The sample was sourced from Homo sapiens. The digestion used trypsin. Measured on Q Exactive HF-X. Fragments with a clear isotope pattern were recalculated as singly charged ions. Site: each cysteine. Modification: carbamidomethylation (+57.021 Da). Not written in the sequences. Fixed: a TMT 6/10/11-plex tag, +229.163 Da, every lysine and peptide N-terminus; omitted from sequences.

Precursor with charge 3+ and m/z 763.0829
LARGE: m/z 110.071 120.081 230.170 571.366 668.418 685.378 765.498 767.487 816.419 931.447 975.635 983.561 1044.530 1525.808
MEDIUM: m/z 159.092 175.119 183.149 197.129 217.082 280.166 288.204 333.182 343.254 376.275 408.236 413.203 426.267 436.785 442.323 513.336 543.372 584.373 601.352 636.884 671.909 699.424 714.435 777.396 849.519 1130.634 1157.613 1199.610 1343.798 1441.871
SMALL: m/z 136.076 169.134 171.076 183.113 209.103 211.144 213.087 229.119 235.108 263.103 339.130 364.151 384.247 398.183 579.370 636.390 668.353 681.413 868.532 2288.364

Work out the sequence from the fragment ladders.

The uncharged mass of the precursor at m/z 763.0829 (3+) is 2286.227 Da.

y fragments, read from the C-terminus, starting with one water and one proton (19.018):
y1 175.119: +156.101 = R
y2 288.204: +113.085 = L/I
y(n) 685.378: +397.174 = an unassigned stretch
y(n) 816.419: +131.041 = M
y(n) 931.447: +115.028 = D
y(n) 1044.530: +113.083 = L/I
y(n) 1157.613: +113.083 = L/I
Intact peptide (MH+) less the final y ion: 1129.62 = an unassigned stretch

Start at 1.007 (a proton) and follow the b series from the N-terminus:
b1 343.254: +342.247 = L/I with the terminal +229.16
b2 442.323: +99.069 = V
b3 571.366: +129.043 = E
b4 668.418: +97.052 = P
b5 767.487: +99.069 = V
b6 868.532: +101.045 = T
b7 983.561: +115.029 = D
b8 1130.634: +147.073 = F

So far the sequence reads LVEPVTDFLLDM{397.174}LR, with masses in place of the unread parts. Mass does not tell L from I, so L stands for either.

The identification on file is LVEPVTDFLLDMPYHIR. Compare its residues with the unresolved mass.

397.174 = PYH (calculated 397.175)
Calculated mass 2286.229 Da; observed 2286.227 Da.

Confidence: 0.99
Peak annotations:
110.07  imm(H)
120.08  imm(F)
136.08  imm(Y)
169.13  internal PV-CO
175.12  y1
197.13  internal PV
217.08  internal TD
229.12  internal VE
230.17  intact tag
235.11  internal DF-CO
263.10  internal DF
288.20  y2
343.25  b1
364.15  internal TDF
398.18  internal PYH
408.24  y3-NH3
413.20  internal PVTD
442.32  b2
543.37  a3
571.37  b3
668.35  y5-NH3
668.42  b4
685.38  y5
767.49  b5
816.42  y6
868.53  b6
931.45  y7
983.56  b7
1044.53  y8
1130.63  b8
1157.61  y9